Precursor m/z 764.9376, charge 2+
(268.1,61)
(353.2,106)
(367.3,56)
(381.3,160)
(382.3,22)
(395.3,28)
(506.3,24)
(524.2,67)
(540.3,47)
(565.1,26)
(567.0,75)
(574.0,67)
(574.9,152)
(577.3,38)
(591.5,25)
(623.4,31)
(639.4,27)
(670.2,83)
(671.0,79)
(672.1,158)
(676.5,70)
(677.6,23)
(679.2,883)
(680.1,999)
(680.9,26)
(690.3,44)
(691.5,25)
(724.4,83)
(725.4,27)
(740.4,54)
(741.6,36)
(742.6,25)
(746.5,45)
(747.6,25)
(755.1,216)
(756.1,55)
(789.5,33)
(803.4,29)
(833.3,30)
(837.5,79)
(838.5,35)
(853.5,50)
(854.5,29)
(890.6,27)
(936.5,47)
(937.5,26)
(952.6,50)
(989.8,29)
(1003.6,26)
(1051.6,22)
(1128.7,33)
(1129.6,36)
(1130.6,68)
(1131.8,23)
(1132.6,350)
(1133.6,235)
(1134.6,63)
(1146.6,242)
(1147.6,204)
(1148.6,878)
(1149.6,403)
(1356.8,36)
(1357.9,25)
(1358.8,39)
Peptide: none found

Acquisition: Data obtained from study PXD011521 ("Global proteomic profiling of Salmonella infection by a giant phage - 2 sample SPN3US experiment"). The proteins underwent trypsin digestion. The instrument in this experiment was LTQ Orbitrap Velos. MS2 resolution: low (0.5 m/z tolerance).